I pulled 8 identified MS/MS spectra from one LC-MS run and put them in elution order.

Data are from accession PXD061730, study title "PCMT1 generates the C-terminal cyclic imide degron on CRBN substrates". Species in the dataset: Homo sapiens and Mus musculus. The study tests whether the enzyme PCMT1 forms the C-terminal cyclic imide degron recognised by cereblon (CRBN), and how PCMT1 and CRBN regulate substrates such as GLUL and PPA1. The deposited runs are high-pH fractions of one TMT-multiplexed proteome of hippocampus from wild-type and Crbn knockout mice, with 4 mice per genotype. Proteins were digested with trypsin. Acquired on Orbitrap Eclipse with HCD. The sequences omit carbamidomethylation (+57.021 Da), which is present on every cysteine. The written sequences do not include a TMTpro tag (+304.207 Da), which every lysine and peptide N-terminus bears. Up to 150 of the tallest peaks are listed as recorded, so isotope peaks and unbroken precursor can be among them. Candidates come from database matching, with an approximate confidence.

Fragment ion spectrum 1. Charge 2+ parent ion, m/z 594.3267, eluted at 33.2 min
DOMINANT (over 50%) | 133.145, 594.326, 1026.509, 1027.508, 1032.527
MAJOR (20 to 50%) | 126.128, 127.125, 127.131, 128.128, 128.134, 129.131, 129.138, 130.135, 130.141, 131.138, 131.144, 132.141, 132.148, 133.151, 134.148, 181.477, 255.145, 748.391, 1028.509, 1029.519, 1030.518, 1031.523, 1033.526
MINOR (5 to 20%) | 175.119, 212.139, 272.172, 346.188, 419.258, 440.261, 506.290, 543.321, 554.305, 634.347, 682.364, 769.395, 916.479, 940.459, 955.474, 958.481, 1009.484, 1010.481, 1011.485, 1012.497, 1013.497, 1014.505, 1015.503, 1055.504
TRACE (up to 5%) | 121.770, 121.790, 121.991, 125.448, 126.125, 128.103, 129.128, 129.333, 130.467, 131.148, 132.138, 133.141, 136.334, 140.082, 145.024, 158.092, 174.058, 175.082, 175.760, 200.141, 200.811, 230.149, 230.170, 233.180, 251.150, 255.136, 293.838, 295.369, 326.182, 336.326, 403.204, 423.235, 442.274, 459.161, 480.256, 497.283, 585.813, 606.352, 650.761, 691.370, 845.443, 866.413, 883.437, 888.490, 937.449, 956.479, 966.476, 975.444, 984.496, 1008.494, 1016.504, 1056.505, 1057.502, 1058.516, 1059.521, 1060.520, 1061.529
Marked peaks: 175.119 y1 +R; 272.172 y2 +P; 440.261 y4 +PA; 497.283 y5 +G; 554.305 y6 +G; 682.364 y7 +Q; 769.395 y8 +S; 419.258 b1 +N; 506.290 b2 +S; 634.347 b3 +Q; 691.370 b4 +G; 748.391 b5 +G; 845.443 b6 +P; 916.479 b7 +A; 158.092 y1-NH3; 255.145 y2-NH3; 326.182 y3-NH3; 423.235 y4-NH3; 480.256 y5-NH3; 606.352 a3; 888.490 a7; 585.813 prec-NH3++; 594.326 prec++; 126.125 reporter; 126.128 reporter; 127.125 reporter; 127.131 reporter; 128.128 reporter; 128.134 reporter; 129.128 reporter; 129.131 reporter; 129.138 reporter; 130.135 reporter; 130.141 reporter; 131.138 reporter; 131.144 reporter; 131.148 reporter; 132.138 reporter; 132.141 reporter; 132.148 reporter; 133.141 reporter; 133.145 reporter; 133.151 reporter; 134.148 reporter
Rank 1: NSQGGPAPR - 99%
Molecular formula: C43[13C]7H83N15[15N]2O16; Precursor error: +0.8 ppm; Explained intensity: 54%; Cleavages seen: 8 of 8

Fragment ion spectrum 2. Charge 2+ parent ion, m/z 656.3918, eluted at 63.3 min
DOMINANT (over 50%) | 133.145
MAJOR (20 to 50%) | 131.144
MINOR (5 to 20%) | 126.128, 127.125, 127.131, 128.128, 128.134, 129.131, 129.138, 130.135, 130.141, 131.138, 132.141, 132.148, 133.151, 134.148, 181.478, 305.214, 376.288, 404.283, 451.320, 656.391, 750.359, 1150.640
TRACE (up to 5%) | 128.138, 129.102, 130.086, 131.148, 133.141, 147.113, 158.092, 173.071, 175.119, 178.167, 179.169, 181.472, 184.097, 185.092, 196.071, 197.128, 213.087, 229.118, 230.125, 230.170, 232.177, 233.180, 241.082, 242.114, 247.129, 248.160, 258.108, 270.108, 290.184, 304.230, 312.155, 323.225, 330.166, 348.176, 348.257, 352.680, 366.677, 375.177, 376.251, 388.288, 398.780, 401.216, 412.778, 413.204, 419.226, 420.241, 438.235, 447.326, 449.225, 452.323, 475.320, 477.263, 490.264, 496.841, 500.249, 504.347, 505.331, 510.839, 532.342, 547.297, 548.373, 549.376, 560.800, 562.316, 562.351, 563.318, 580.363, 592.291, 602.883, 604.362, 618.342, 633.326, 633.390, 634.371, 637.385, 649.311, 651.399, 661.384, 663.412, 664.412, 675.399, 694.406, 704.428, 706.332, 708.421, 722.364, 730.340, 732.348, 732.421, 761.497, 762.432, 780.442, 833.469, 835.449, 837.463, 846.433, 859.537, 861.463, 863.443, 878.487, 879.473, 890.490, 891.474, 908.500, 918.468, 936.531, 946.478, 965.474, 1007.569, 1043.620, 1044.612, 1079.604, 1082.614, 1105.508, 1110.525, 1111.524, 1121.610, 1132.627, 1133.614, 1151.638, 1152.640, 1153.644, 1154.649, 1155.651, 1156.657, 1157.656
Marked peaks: 451.320 y1 +K; 580.363 y2 +E; 637.385 y3 +G; 708.421 y4 +A; 837.463 y5 +E; 936.531 y6 +V; 376.251 b1 +A; 475.320 b2 +V; 604.362 b3 +E; 675.399 b4 +A; 732.421 b5 +G; 861.463 b6 +E; 562.351 y2-H2O; 348.257 a1; 447.326 a2; 704.428 a5; 833.469 a6; 656.391 prec++; 305.214 tag ion; 126.128 reporter; 127.125 reporter; 127.131 reporter; 128.128 reporter; 128.134 reporter; 128.138 reporter; 129.131 reporter; 129.138 reporter; 130.135 reporter; 130.141 reporter; 131.138 reporter; 131.144 reporter; 131.148 reporter; 132.141 reporter; 132.148 reporter; 133.141 reporter; 133.145 reporter; 133.151 reporter; 134.148 reporter; 452.323 y1 13C
Rank 1: AVEAGEK - 90%
Molecular formula: C45[13C]14H100N10[15N]4O18; Precursor error: -0.0 ppm; Explained intensity: 68%; Cleavages seen: 6 of 6

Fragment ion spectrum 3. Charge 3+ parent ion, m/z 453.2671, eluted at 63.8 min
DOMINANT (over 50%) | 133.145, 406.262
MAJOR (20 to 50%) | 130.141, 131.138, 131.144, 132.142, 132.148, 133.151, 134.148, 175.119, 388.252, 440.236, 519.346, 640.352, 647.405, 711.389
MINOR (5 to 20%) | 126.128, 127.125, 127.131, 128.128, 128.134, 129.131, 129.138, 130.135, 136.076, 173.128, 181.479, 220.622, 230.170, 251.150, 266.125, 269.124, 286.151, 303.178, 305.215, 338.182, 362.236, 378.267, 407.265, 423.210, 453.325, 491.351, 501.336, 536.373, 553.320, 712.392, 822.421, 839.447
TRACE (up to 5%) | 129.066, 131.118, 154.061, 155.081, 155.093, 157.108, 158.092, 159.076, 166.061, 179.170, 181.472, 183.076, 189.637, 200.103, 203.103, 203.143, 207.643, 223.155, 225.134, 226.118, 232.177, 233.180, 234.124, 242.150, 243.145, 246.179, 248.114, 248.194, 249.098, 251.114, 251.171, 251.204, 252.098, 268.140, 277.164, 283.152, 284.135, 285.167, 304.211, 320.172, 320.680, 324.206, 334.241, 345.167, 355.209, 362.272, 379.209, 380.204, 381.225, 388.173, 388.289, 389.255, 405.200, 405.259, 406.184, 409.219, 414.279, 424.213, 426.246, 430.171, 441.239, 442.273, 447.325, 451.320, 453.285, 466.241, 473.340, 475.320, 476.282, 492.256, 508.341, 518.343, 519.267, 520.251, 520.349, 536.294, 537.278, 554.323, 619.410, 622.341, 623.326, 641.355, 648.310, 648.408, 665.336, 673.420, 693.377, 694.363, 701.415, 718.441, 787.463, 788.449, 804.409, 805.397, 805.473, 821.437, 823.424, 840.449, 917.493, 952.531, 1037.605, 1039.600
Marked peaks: 175.119 y1 +R; 303.178 y2 +Q; 440.236 y3 +H; 220.622 y3++; 553.320 y4 +L; 277.164 y4++; 640.352 y5 +S; 320.680 y5++; 711.389 y6 +A; 839.447 y7 +Q; 952.531 y8 +L; 406.262 b1 +T; 519.346 b2 +L; 647.405 b3 +Q; 718.441 b4 +A; 805.473 b5 +S; 157.108 y1-H2O; 158.092 y1-NH3; 285.167 y2-H2O; 286.151 y2-NH3; 423.210 y3-NH3; 536.294 y4-NH3; 622.341 y5-H2O; 623.326 y5-NH3; 693.377 y6-H2O; 694.363 y6-NH3; 821.437 y7-H2O; 822.421 y7-NH3; 501.336 b2-H2O; 701.415 b4-NH3; 787.463 b5-H2O; 788.449 b5-NH3; 1037.605 b7-H2O; 378.267 a1; 491.351 a2; 619.410 a3; 159.076 int. AS; 200.103 int. QA; 223.155 int. LH-CO; 242.150 int. LQ; 251.150 int. LH; 266.125 int. HQ; 320.172 int. SLH-H2O; 338.182 int. SLH; 379.209 int. LHQ; 409.219 int. ASLH; 466.241 int. SLHQ; 305.215 tag ion; 126.128 reporter; 127.125 reporter; 127.131 reporter; 128.128 reporter; 128.134 reporter; 129.131 reporter; 129.138 reporter; 130.135 reporter; 130.141 reporter; 131.138 reporter; 131.144 reporter; 132.142 reporter; 132.148 reporter; 133.145 reporter; 133.151 reporter; 134.148 reporter; 407.265 b1 13C; 424.213 y3-NH3 13C; 441.239 y3 13C; 520.349 b2 13C; 554.323 y4 13C; 641.355 y5 13C; 648.408 b3 13C; 712.392 y6 13C; 823.424 y7-NH3 13C; 840.449 y7 13C
Rank 1: TLQASLHQR - 99%
Molecular formula: C52[13C]7H101N17[15N]2O17; Precursor error: -0.3 ppm; Explained intensity: 78%; Cleavages seen: 8 of 8

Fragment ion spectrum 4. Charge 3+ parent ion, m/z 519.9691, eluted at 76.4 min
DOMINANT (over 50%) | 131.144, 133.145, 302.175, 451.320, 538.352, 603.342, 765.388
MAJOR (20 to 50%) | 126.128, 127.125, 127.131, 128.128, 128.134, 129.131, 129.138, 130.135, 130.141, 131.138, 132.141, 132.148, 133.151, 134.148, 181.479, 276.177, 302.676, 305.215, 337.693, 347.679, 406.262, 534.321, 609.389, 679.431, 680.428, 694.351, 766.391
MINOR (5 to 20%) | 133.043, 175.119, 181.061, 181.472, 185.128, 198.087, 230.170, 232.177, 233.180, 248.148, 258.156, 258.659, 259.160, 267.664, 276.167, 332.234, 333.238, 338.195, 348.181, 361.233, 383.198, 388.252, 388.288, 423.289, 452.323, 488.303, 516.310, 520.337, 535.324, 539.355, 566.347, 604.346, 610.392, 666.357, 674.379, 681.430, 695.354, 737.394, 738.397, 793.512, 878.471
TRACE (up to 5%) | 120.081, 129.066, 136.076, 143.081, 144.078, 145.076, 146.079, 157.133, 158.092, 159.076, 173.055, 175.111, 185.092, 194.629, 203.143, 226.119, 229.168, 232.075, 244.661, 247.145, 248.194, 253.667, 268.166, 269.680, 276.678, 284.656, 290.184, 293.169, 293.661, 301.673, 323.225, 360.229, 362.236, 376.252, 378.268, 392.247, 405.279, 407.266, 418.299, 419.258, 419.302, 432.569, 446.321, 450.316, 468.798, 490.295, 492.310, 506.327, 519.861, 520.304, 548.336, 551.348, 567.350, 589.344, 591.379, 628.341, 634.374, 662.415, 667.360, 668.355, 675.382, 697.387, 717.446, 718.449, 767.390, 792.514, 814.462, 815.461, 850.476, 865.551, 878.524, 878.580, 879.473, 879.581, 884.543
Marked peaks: 451.320 y1 +K; 538.352 y2 +S; 269.680 y2++; 609.389 y3 +A; 680.428 y4 +A; 793.512 y5 +L; 406.262 b1 +T; 534.321 b2 +Q; 694.351 b3 +C; 765.388 b4 +A; 878.471 b5 +L; 591.379 y3-H2O; 662.415 y4-H2O; 388.252 y5-H2O++; 516.310 b2-H2O; 378.268 a1; 506.327 a2; 666.357 a3; 737.394 a4; 850.476 a5; 143.081 int. AA; 157.133 int. AL-CO; 159.076 int. AS; 185.128 int. AL; 232.075 int. CA; 133.043 imm. C(cam); 305.215 tag ion; 126.128 reporter; 127.125 reporter; 127.131 reporter; 128.128 reporter; 128.134 reporter; 129.131 reporter; 129.138 reporter; 130.135 reporter; 130.141 reporter; 131.138 reporter; 131.144 reporter; 132.141 reporter; 132.148 reporter; 133.145 reporter; 133.151 reporter; 134.148 reporter; 407.266 b1 13C; 452.323 y1 13C; 535.324 b2 13C; 539.355 y2 13C; 610.392 y3 13C; 667.360 a3 13C; 681.430 y4 13C; 695.354 b3 13C; 738.397 a4 13C; 766.391 b4 13C; 767.390 b4 13C2; 879.473 b5 13C
Rank 1: TQCALAASK - 99%
Molecular formula: C54[13C]14H118N14[15N]4O20S; Precursor error: +0.8 ppm; Explained intensity: 64%; Cleavages seen: 8 of 8

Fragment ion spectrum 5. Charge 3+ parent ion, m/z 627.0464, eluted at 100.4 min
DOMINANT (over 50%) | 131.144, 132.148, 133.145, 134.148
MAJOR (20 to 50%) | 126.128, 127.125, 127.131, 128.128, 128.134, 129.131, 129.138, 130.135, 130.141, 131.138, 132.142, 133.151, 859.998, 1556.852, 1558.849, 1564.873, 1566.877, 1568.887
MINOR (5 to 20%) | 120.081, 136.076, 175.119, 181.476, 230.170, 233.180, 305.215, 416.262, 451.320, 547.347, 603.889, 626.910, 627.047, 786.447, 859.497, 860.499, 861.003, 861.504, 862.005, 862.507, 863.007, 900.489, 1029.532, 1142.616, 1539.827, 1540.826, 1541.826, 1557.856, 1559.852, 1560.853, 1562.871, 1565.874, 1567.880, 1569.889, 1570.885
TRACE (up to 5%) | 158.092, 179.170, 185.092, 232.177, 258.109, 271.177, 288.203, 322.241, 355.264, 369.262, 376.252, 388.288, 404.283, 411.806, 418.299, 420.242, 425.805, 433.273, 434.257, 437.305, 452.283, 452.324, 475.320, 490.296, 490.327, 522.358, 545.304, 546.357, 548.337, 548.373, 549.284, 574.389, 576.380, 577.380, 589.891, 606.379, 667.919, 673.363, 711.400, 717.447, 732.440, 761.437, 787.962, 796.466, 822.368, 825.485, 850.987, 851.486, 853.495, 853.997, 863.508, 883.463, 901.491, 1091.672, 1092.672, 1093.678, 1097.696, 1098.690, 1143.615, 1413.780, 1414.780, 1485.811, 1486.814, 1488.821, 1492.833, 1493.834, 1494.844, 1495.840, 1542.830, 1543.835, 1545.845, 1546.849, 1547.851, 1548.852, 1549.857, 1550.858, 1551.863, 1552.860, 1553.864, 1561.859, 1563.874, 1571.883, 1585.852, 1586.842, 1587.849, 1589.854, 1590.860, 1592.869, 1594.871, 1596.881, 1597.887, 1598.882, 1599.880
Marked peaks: 175.119 y1 +R; 288.203 y2 +L; 416.262 y3 +Q; 545.304 y4 +E; 673.363 y5 +Q; 786.447 y6 +L; 900.489 y7 +N; 1029.532 y8 +E; 1142.616 y9 +I; 369.262 b1++ +K; 425.805 b2++ +I; 490.327 b3++ +E; 547.347 b4++ +N; 603.889 b5++ +L; 667.919 b6++ +Q; 732.440 b7++ +E; 796.466 b8++ +Q; 158.092 y1-NH3; 271.177 y2-NH3; 883.463 y7-NH3; 787.962 b8-NH3++; 627.047 prec+++; 305.215 tag ion; 126.128 reporter; 127.125 reporter; 127.131 reporter; 128.128 reporter; 128.134 reporter; 129.131 reporter; 129.138 reporter; 130.135 reporter; 130.141 reporter; 131.138 reporter; 131.144 reporter; 132.142 reporter; 132.148 reporter; 133.145 reporter; 133.151 reporter; 134.148 reporter; 901.491 y7 13C; 1143.615 y9 13C
Rank 1: KIENLQEQLR - 99%
Molecular formula: C70[13C]14H145N19[15N]4O24; Precursor error: -0.5 ppm; Explained intensity: 61%; Cleavages seen: 9 of 9

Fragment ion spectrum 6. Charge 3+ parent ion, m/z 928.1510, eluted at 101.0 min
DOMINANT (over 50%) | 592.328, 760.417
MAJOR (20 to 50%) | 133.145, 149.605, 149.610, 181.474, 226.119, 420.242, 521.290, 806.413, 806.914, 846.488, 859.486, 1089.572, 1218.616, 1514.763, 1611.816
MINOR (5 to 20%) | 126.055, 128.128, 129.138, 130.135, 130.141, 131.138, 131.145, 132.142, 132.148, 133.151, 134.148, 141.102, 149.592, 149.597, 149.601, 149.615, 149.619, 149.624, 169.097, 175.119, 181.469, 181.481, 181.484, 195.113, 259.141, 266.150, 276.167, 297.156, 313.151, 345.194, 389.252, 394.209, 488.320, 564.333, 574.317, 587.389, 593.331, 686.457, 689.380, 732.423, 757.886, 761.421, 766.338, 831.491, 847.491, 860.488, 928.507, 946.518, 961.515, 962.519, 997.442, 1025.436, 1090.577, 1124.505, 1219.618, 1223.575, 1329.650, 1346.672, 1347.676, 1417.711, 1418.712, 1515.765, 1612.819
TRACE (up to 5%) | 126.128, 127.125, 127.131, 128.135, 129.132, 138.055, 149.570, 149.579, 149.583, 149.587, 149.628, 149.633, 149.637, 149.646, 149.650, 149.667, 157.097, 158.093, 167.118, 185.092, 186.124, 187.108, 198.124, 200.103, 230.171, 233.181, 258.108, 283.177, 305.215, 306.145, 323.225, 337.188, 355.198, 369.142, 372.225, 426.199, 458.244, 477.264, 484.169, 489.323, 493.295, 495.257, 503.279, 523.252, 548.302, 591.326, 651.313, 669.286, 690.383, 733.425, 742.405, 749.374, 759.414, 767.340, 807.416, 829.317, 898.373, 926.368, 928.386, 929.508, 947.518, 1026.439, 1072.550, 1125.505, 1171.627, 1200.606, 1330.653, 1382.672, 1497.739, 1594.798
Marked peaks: 175.119 y1 +R; 276.167 y2 +T; 389.252 y3 +I; 488.320 y4 +V; 587.389 y5 +V; 686.457 y6 +V; 846.488 y7 +C; 961.515 y8 +D; 1089.572 y9 +Q; 1218.616 y10 +E; 1346.672 y11 +Q; 1417.711 y12 +A; 1514.763 y13 +P; 757.886 y13++; 1611.816 y14 +P; 806.413 y14++; 420.242 b1 +D; 521.290 b2 +T; 592.328 b3 +A; 689.380 b4 +P; 760.417 b5 +A; 859.486 b6 +V; 946.518 b7 +S; 1171.627 b9 +PQ; 158.093 y1-NH3; 259.141 y2-NH3; 372.225 y3-NH3; 186.124 y3-H2O++; 1072.550 y9-NH3; 1200.606 y10-H2O; 1329.650 y11-NH3; 1497.739 y13-NH3; 749.374 y13-NH3++; 1594.798 y14-NH3; 503.279 b2-H2O; 574.317 b3-H2O; 742.405 b5-H2O; 493.295 a2; 564.333 a3; 732.423 a5; 831.491 a6; 141.102 int. AP-CO; 157.097 int. SP-CO; 167.118 int. PP-CO; 169.097 int. AP; 185.092 int. SP; 187.108 int. VS; 195.113 int. PP; 198.124 int. PQ-CO; 200.103 int. AQ; 226.119 int. PQ; 258.108 int. QE; 266.150 int. PPA; 297.156 int. PAQ; 313.151 int. SPQ; 355.198 int. PAVS; 394.209 int. QPPA; 426.199 int. PAQE; 458.244 int. CVVV; 523.252 int. PPAQE; 651.313 int. PPAQEQ; 669.286 int. PAQEQD; 305.215 tag ion; 126.128 reporter; 127.125 reporter; 127.131 reporter; 128.128 reporter; 128.135 reporter; 129.132 reporter; 129.138 reporter; 130.135 reporter; 130.141 reporter; 131.138 reporter; 131.145 reporter; 132.142 reporter; 132.148 reporter; 133.145 reporter; 133.151 reporter; 134.148 reporter; 489.323 y4 13C; 593.331 b3 13C; 690.383 b4 13C; 733.425 a5 13C; 761.421 b5 13C; 806.914 y14++ 13C; 807.416 y14++ 13C2; 847.491 y7 13C; 860.488 b6 13C; 947.518 b7 13C; 962.519 y8 13C; 1090.577 y9 13C; 1219.618 y10 13C; 1330.653 y11-NH3 13C; 1347.676 y11 13C; 1418.712 y12 13C; 1515.765 y13 13C; 1612.819 y14 13C
Rank 1: DTAPAVSPQPPAQEQDCVVVITR - 99%
Molecular formula: C113[13C]7H197N31[15N]2O40S; Precursor error: +0.7 ppm; Explained intensity: 78%; Cleavages seen: 21 of 22

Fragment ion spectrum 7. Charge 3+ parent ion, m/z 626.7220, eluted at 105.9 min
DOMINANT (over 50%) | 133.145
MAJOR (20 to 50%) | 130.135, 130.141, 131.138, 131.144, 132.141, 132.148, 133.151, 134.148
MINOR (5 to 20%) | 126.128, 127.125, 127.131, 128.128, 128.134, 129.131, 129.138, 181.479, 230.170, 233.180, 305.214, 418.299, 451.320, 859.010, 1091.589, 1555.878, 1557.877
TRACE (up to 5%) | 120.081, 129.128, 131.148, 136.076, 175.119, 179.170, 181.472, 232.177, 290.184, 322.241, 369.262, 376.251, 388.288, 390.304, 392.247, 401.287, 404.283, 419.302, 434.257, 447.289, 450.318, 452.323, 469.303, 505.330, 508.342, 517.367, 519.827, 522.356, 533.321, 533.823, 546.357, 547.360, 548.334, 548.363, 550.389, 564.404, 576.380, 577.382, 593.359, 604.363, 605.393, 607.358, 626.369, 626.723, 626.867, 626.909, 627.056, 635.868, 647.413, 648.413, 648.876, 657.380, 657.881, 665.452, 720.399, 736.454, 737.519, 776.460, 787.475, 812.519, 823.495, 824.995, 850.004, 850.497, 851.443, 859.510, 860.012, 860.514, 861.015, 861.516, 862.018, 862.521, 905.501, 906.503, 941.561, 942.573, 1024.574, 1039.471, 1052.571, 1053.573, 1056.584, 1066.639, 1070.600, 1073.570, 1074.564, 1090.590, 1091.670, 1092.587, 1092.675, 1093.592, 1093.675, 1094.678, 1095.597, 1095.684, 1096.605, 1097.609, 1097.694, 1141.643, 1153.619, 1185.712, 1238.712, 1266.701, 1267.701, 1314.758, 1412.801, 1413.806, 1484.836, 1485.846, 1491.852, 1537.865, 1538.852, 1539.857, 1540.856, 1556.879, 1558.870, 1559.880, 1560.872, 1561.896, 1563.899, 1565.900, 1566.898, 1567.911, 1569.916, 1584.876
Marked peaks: 451.320 y1 +K; 564.404 y2 +L; 665.452 y3 +T; 812.519 y4 +F; 941.561 y5 +E; 1070.600 y6 +E; 1141.643 y7 +A; 737.519 b1 +K; 369.262 b1++; 469.303 b3++ +AE; 1066.639 b4 +E; 533.823 b4++; 607.358 b5++ +F; 1314.758 b6 +T; 657.881 b6++; 648.876 b6-H2O++; 626.723 prec+++; 120.081 imm. F; 305.214 tag ion; 126.128 reporter; 127.125 reporter; 127.131 reporter; 128.128 reporter; 128.134 reporter; 129.128 reporter; 129.131 reporter; 129.138 reporter; 130.135 reporter; 130.141 reporter; 131.138 reporter; 131.144 reporter; 131.148 reporter; 132.141 reporter; 132.148 reporter; 133.145 reporter; 133.151 reporter; 134.148 reporter; 452.323 y1 13C; 627.056 prec+++ 13C
Rank 1: KAEEFTLK - 99%
Molecular formula: C68[13C]21H147N13[15N]6O23; Precursor error: -0.1 ppm; Explained intensity: 71%; Cleavages seen: 7 of 7

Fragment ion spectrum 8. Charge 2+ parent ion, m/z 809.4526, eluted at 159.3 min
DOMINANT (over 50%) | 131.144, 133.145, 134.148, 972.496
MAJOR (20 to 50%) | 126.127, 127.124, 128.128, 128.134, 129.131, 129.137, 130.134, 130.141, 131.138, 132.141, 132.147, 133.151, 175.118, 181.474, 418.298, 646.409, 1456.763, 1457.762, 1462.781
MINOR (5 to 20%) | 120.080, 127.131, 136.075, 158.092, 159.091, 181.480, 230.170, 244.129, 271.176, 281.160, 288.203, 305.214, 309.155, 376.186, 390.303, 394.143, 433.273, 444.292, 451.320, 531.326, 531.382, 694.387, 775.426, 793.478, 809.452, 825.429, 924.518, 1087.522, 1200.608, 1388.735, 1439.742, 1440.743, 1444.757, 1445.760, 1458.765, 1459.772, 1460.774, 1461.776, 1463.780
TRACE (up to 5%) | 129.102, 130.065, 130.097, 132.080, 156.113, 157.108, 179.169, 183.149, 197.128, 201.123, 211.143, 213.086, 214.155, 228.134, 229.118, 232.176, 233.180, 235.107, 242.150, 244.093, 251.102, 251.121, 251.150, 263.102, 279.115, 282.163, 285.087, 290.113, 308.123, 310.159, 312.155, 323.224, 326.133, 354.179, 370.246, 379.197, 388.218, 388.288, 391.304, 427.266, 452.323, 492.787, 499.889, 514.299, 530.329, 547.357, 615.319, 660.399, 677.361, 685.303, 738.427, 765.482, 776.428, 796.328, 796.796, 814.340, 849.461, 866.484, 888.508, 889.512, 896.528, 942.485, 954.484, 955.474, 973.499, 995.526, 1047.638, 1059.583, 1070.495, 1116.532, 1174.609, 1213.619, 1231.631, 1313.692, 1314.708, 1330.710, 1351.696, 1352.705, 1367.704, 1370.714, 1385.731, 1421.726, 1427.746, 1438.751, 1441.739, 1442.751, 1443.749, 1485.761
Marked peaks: 175.118 y1 +R; 288.203 y2 +L; 444.292 y4 +GV; 531.326 y5 +S; 694.387 y6 +Y; 825.429 y7 +M; 972.496 y8 +F; 1087.522 y9 +D; 1200.608 y10 +I; 418.298 b1 +L; 531.382 b2 +I; 646.409 b3 +D; 793.478 b4 +F; 924.518 b5 +M; 1174.609 b7 +YS; 1231.631 b8 +G; 1330.710 b9 +V; 157.108 y1-H2O; 158.092 y1-NH3; 271.176 y2-NH3; 370.246 y3-NH3; 427.266 y4-NH3; 514.299 y5-NH3; 677.361 y6-NH3; 954.484 y8-H2O; 955.474 y8-NH3; 1070.495 y9-NH3; 1213.619 b8-H2O; 390.303 a1; 765.482 a4; 896.528 a5; 809.452 prec++; 201.123 int. ID-CO; 229.118 int. ID; 235.107 int. DF-CO; 244.129 int. SGV; 251.102 int. YS; 251.121 int. FM-CO; 263.102 int. DF; 279.115 int. FM; 290.113 int. YSG-H2O; 308.123 int. YSG; 376.186 int. IDF; 394.143 int. DFM; 120.080 imm. F; 136.075 imm. Y; 305.214 tag ion; 126.127 reporter; 127.124 reporter; 127.131 reporter; 128.128 reporter; 128.134 reporter; 129.131 reporter; 129.137 reporter; 130.134 reporter; 130.141 reporter; 131.138 reporter; 131.144 reporter; 132.141 reporter; 132.147 reporter; 133.145 reporter; 133.151 reporter; 134.148 reporter; 391.304 a1 13C; 973.499 y8 13C
Rank 1: LIDFMYSGVLR - 99%
Molecular formula: C69[13C]7H121N15[15N]2O19S; Precursor error: -0.9 ppm; Explained intensity: 68%; Cleavages seen: 10 of 10